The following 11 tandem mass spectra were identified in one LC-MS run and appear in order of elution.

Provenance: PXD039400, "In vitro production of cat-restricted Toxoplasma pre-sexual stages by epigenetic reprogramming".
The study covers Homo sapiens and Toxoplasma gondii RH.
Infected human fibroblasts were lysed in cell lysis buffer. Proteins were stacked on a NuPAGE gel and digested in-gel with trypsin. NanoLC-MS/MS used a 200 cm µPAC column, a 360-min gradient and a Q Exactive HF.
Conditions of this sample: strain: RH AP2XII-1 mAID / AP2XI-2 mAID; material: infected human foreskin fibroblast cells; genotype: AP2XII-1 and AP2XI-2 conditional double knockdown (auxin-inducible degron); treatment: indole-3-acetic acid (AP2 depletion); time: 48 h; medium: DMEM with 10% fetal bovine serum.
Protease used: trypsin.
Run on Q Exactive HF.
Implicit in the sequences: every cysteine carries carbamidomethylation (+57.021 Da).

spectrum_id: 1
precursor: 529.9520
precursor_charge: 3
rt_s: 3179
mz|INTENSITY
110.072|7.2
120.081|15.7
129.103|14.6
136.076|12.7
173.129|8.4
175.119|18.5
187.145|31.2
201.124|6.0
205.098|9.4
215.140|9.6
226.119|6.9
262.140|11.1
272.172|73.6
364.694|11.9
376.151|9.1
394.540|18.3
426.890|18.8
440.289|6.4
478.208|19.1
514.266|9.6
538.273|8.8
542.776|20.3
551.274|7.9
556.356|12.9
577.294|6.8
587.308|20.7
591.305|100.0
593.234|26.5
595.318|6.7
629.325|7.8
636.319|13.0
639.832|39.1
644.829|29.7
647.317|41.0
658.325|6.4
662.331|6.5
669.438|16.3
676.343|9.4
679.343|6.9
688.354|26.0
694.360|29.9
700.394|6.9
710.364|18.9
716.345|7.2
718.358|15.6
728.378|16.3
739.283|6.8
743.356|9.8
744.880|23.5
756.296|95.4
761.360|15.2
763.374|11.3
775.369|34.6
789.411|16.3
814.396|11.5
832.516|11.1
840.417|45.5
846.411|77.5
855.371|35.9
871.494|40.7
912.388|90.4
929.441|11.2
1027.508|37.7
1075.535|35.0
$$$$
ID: VTVNVSARPSSIDDK, probable, 90%
Explained intensity: 15%; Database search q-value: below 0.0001; Organism: Toxoplasma gondii; Neutral mass: 1586.834 Da
Fragment matches: {"y1-H2O": 129.103, "a2": 173.129, "b2": 201.124, "y2": 262.140, "y10++": 538.273, "y5": 577.294, "y12-NH3++": 636.319, "y12++": 644.829, "y13++": 694.360, "y7-H2O": 743.356, "y14++": 744.880, "y7": 761.360, "y10": 1075.535}

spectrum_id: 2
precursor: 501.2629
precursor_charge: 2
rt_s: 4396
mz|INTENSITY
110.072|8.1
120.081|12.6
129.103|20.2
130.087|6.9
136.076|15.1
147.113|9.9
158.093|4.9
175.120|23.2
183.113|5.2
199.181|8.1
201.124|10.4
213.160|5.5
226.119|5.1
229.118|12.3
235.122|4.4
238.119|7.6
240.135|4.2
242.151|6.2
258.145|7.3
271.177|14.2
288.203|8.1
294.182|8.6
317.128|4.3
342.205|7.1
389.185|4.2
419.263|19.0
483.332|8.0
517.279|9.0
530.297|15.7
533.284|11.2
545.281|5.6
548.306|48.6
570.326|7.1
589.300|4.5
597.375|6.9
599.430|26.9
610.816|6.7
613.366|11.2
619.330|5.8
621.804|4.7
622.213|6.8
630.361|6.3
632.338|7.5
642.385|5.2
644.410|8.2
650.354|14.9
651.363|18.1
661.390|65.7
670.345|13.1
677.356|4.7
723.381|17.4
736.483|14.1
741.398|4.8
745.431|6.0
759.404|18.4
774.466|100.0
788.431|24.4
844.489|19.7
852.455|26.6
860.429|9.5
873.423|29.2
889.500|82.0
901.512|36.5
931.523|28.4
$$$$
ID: KGMDLYFK, probable, 90%
Explained intensity: 13%; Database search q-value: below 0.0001; Neutral mass: 1000.511 Da
Fragment matches: {"Imm-F": 120.081, "y1-H2O": 129.103, "y1-NH3": 130.087, "Imm-Y": 136.076, "y1": 147.113, "y2": 294.182, "a5": 517.279, "b5": 545.281, "y4": 570.326, "y7": 873.423}

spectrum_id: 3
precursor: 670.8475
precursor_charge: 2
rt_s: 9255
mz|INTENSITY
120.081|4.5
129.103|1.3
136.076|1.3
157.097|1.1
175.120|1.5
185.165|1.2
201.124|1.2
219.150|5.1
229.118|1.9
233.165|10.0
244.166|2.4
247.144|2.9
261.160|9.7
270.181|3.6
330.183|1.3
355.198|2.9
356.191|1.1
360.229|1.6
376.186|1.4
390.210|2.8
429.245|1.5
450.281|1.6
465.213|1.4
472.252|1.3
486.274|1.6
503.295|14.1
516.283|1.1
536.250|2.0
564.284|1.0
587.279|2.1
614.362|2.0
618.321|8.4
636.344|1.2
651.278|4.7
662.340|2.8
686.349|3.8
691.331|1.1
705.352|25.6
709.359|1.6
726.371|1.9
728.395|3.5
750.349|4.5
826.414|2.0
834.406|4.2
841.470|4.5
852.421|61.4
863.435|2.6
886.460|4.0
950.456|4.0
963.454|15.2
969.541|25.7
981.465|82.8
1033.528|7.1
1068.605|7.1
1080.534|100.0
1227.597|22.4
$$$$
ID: IFVEFSDLSGAR, secure, 99%
Explained intensity: 78%; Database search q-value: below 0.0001; Organism: Toxoplasma gondii; Neutral mass: 1339.680 Da
Fragment matches: {"Imm-F": 120.081, "y1": 175.120, "internal-LS": 201.124, "internal-FV-CO": 219.150, "internal-VE": 229.118, "a2": 233.165, "internal-FV": 247.144, "b2": 261.160, "b3": 360.229, "internal-FVE": 376.186, "y4": 390.210, "y5": 503.295, "y6": 618.321, "b5": 636.344, "p-NH3++": 662.340, "y7": 705.352, "y8-H2O": 834.406, "y8": 852.421, "y9-H2O": 963.454, "y9": 981.465, "y10": 1080.534, "y11": 1227.597}
Likely interfering peptide: GVLVGALNQLEPK [z=2] - b2 157.097, y2 244.166, b3 270.181, y6 728.395, y9 969.541, y10 1068.605

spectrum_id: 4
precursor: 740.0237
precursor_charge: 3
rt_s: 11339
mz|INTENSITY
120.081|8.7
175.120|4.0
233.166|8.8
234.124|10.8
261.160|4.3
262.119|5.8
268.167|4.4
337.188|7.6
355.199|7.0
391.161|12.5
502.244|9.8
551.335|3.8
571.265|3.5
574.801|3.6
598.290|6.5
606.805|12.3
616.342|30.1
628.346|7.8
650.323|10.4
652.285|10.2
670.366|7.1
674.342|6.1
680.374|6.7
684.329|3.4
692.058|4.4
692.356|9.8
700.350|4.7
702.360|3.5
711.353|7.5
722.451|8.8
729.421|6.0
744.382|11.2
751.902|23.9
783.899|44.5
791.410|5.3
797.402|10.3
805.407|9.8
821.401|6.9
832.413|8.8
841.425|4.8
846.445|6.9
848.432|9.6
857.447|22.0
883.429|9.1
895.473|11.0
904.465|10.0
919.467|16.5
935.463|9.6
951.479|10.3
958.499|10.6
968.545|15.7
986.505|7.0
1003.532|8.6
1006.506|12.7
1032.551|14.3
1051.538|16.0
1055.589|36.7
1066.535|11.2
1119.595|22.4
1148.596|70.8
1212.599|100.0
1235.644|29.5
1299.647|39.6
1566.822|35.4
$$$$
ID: NFENFPGLSPEELELHAM[Oxidation]K, secure, 99%
Explained intensity: 53%; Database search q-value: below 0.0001; Organism: Toxoplasma gondii; Neutral mass: 2217.049 Da
Fragment matches: {"Imm-F": 120.081, "a2": 234.124, "b2": 262.119, "internal-PGL": 268.167, "internal-PGLS": 355.199, "b3": 391.161, "y4": 502.244, "y5-CH4SO": 551.335, "y10-CH4SO++": 574.801, "y5-NH3": 598.290, "y10++": 606.805, "y11++": 650.323, "b5": 652.285, "y6-CH4SO": 680.374, "y6": 744.382, "y14-CH4SO++": 751.902, "y14++": 783.899, "y15-H2O++": 848.432, "y7": 857.447, "y8": 986.505, "y10-CH4SO": 1148.596, "y10": 1212.599, "y11": 1299.647, "y14": 1566.822}

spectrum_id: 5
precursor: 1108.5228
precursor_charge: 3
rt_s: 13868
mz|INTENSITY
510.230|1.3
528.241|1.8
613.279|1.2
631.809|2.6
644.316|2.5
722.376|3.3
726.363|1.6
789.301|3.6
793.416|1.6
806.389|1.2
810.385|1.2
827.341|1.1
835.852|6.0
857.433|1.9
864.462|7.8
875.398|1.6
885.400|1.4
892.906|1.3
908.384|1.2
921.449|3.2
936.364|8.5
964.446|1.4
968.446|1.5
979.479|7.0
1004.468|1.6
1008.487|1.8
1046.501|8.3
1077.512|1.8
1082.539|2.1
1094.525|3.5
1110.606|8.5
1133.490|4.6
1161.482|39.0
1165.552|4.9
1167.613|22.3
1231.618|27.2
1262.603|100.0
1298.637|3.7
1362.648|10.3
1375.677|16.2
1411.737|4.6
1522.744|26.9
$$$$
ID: SGEEDDRFPQPNSQTIFLPADDAAALEFSR, probable, 90%
Explained intensity: 68%; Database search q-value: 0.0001; Neutral mass: 3322.547 Da
Fragment matches: {"internal-PNSQT": 528.241, "y12++": 631.809, "y6": 722.376, "b7": 789.301, "y7": 793.416, "b15-H2O++": 835.852, "y8": 864.462, "b16-NH3++": 892.906, "b8": 936.364, "y9": 979.479, "y10": 1094.525, "a10": 1133.490, "b10": 1161.482, "y11": 1165.552, "y12": 1262.603, "y13": 1375.677, "y14": 1522.744}

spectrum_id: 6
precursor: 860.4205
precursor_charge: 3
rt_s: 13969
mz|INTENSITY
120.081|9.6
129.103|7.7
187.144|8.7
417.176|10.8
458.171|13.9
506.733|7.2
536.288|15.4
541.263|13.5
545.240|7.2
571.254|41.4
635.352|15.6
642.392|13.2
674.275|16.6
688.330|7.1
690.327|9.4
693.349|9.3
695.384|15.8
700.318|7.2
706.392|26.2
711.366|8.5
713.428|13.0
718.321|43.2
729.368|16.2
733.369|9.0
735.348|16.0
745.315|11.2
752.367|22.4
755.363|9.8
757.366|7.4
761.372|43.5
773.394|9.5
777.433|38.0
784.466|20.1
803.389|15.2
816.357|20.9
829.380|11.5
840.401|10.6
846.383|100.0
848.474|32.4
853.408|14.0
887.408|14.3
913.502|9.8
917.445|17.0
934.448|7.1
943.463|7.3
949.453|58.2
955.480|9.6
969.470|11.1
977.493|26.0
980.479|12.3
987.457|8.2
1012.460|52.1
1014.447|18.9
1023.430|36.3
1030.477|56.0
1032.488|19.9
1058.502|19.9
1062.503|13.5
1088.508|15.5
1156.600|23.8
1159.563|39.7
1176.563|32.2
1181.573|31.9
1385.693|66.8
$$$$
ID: FAEPNTIDVAPGFDQEAAAVLM[Oxidation]TR, probable, 90%
Explained intensity: 30%; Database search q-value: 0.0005; Organism: Toxoplasma gondii; Neutral mass: 2578.240 Da
Fragment matches: {"Imm-F": 120.081, "internal-PGFD": 417.176, "y4": 536.288, "internal-PNTID": 541.263, "y5": 635.352, "y6-CH4SO": 642.392, "internal-PGFDQE": 674.275, "y6": 706.392, "y7-CH4SO": 713.428, "y14-CH4SO++": 729.368, "y14-H2O++": 752.367, "b7-H2O": 755.363, "y14++": 761.372, "b7": 773.394, "y7": 777.433, "y8-CH4SO": 784.466, "y8": 848.474, "b9-H2O": 969.470, "y9": 977.493, "b10": 1058.502, "y11-CH4SO": 1156.600}

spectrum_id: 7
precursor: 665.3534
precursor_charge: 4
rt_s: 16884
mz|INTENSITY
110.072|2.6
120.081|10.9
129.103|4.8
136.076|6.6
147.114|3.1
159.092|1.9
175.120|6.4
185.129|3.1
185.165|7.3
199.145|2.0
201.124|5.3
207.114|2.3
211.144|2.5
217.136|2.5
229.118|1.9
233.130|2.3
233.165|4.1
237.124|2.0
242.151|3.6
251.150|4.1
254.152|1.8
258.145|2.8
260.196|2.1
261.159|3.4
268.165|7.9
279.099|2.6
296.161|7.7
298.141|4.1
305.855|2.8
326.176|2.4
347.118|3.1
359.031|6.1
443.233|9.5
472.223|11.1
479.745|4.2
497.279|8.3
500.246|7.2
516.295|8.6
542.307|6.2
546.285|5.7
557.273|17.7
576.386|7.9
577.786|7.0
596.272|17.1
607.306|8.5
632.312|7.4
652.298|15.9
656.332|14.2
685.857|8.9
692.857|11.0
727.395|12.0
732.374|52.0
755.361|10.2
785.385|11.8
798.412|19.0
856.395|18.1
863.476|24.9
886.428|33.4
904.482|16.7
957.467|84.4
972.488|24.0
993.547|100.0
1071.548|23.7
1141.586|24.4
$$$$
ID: LVLHLFSQTYDLSAIATEVGHSEK, probable, 90%
Explained intensity: 35%; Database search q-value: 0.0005; Neutral mass: 2657.384 Da
Fragment matches: {"Imm-H": 110.072, "Imm-F": 120.081, "y1-H2O": 129.103, "Imm-Y": 136.076, "y1": 147.114, "a2": 185.165, "y2-H2O": 258.145, "y4": 500.246, "y5": 557.273, "b5": 576.386, "y6": 656.332, "y7": 785.385, "y8": 886.428, "y9": 957.467, "b20-NH3++": 1071.548, "y11": 1141.586}

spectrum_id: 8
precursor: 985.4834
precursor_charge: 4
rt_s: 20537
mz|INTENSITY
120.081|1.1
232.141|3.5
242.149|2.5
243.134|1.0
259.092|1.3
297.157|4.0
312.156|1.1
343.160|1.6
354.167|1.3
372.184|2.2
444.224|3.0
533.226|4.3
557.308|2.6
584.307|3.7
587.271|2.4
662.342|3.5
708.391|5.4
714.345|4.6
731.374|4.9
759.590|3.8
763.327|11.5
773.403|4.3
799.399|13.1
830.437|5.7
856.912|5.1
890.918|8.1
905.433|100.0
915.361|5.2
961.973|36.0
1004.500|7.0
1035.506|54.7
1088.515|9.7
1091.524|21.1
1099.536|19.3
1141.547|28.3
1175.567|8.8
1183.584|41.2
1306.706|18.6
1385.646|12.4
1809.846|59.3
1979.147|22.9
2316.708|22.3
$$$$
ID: IQADGVFVEELEENPAQFLPDVLEDHLKTEGEDGR, secure, 99%
Explained intensity: 77%; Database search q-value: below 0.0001; Neutral mass: 3937.904 Da
Fragment matches: {"Imm-F": 120.081, "y2": 232.141, "b2": 242.149, "internal-EL": 243.134, "internal-EE": 259.092, "internal-PAQ": 297.157, "internal-PDV": 312.156, "internal-ADGV": 343.160, "internal-PAQF": 444.224, "y5": 533.226, "internal-PAQFL": 557.308, "b6": 584.307, "b7-NH3": 714.345, "b7": 731.374, "y7": 763.327, "y14++": 799.399, "b8": 830.437, "y15++": 856.912, "y16++": 905.433, "y17++": 961.973, "y9": 1004.500, "y18++": 1035.506, "b10": 1088.515, "y19++": 1099.536, "y10": 1141.547, "y21++": 1183.584, "y12": 1385.646, "y16": 1809.846}

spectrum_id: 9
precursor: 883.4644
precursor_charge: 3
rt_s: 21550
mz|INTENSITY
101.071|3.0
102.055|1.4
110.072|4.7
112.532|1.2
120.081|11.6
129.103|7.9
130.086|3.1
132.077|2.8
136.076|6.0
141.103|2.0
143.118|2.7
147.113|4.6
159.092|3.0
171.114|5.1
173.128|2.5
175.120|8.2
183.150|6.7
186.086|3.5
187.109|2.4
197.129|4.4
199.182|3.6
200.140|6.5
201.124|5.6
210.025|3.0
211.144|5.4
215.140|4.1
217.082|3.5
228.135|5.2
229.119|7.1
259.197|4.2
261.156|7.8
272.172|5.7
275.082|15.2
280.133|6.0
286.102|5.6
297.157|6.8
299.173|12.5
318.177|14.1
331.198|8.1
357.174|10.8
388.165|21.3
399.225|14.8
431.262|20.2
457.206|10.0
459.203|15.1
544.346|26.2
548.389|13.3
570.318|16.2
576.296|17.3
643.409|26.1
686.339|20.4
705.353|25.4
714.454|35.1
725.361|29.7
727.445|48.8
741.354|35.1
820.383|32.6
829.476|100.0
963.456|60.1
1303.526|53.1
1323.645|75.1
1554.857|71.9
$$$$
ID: LGQLGSTLQAFSDTSEALDAVILGNK, probable, 90%
Explained intensity: 30%; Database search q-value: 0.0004; Organism: Toxoplasma gondii; Neutral mass: 2647.371 Da
Fragment matches: {"Imm-Q": 101.071, "Imm-E": 102.055, "Imm-F": 120.081, "y1-H2O": 129.103, "y1-NH3": 130.086, "a2": 143.118, "y1": 147.113, "b2": 171.114, "y2": 261.156, "b3": 299.173, "y3": 318.177, "internal-LDAV": 399.225, "y4": 431.262, "y5": 544.346, "y6": 643.409, "y7": 714.454, "y8": 829.476}

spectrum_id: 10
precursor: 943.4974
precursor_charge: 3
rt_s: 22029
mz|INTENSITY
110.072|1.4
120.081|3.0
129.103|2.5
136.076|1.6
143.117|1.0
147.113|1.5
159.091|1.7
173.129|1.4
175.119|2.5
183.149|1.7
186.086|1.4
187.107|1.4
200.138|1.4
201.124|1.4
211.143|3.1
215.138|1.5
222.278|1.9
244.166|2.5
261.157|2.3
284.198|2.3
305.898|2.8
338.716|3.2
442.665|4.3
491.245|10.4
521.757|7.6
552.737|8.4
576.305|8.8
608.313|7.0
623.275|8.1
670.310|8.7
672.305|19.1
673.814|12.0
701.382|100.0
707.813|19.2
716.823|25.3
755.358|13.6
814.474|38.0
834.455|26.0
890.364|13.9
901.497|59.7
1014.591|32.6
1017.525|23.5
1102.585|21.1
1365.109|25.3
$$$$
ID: NASQEDLQAM[Oxidation]ASVAVLAVLSIPISGAEK, probable, 90%
Explained intensity: 48%; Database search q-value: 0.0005; Organism: Toxoplasma gondii; Neutral mass: 2827.470 Da
Fragment matches: {"y1-H2O": 129.103, "y1": 147.113, "internal-LS-CO": 173.129, "internal-IP-CO": 183.149, "b2": 186.086, "internal-SV": 187.107, "internal-LS": 201.124, "internal-IP": 211.143, "internal-AVL": 284.198, "y5": 491.245, "y7": 701.382, "y8": 814.474, "y9": 901.497, "y10": 1014.591}

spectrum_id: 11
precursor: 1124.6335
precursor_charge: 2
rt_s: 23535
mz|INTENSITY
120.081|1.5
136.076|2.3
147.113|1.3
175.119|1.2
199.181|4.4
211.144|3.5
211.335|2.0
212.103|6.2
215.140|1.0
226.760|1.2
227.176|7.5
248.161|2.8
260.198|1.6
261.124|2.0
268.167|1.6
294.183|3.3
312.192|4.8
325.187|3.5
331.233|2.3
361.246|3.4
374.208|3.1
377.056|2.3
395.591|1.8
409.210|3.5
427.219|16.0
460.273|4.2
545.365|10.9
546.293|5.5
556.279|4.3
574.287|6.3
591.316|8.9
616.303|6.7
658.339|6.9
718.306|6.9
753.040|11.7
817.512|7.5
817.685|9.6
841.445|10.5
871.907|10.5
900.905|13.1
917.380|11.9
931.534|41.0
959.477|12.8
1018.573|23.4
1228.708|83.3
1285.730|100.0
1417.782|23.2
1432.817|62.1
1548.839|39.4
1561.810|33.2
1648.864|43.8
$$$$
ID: ILYPLTDFGPLSSALDALLTK, secure, 99%
Explained intensity: 63%; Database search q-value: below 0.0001; Organism: Toxoplasma gondii; Neutral mass: 2247.252 Da
Fragment matches: {"Imm-F": 120.081, "Imm-Y": 136.076, "y1": 147.113, "a2": 199.181, "internal-PL": 211.144, "internal-LT": 215.140, "b2": 227.176, "y2": 248.161, "internal-YP": 261.124, "internal-GPL": 268.167, "internal-PLT-H2O": 294.183, "internal-PLT": 312.192, "y3": 361.246, "internal-LYP": 374.208, "internal-PLTD": 427.219, "y5": 545.365, "internal-PLTDF": 574.287, "y9": 931.534, "y10": 1018.573, "y12": 1228.708, "y13": 1285.730, "y14": 1432.817, "y16": 1648.864}